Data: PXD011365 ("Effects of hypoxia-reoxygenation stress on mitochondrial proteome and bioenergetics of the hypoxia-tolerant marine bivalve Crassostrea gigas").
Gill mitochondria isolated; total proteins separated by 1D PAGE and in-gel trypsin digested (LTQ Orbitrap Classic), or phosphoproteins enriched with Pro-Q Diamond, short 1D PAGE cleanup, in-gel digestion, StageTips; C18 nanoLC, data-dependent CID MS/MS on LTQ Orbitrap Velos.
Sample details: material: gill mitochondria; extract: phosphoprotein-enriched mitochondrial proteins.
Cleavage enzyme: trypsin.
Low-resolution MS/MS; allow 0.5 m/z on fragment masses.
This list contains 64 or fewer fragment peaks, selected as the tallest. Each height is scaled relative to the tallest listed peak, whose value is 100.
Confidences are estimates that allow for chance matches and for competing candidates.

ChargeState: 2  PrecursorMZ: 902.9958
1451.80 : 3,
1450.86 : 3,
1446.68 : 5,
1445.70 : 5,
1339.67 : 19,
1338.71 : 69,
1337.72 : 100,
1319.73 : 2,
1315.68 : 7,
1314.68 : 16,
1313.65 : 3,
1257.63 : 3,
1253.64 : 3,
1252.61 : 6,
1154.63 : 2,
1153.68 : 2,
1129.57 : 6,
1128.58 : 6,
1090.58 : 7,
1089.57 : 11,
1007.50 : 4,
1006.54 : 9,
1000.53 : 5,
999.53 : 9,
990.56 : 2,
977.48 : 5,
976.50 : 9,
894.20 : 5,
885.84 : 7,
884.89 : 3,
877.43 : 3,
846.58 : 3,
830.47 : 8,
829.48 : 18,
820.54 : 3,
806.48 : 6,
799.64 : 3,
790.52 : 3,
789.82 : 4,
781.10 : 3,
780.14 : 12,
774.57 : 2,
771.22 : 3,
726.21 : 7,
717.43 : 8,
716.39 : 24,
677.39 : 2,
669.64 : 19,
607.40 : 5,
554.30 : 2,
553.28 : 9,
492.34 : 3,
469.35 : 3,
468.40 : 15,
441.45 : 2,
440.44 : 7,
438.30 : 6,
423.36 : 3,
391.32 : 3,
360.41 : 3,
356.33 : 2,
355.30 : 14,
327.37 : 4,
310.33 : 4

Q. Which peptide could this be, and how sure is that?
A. LIGAIPSFGESLQTPFK
Match confidence: very high

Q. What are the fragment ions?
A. {"327.37": "a(4)", "355.30": "b(4)", "356.33": "b(4) 13C", "391.32": "y(3)", "440.44": "a(5)", "468.40": "b(5)", "469.35": "b(5) 13C", "492.34": "y(4)", "669.64": "y(12)^2+", "716.39": "y(6)-17", "717.43": "y(6)-17 13C", "799.64": "b(8)", "820.54": "y(7)", "846.58": "y(16)^2+", "894.20": "precursor-18^2+", "1006.54": "y(9)", "1007.50": "y(9) 13C", "1153.68": "y(10)", "1313.65": "b(13)", "1319.73": "y(12)-18", "1337.72": "y(12)", "1338.71": "y(12) 13C", "1450.86": "y(13)", "1451.80": "y(13) 13C"}

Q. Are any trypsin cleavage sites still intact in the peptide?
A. The peptide contains none.

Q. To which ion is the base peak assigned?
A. The peak at m/z 1337.72 is the ion y(12), which here means the last 12 residues (PSFGESLQTPFK), charge 1+.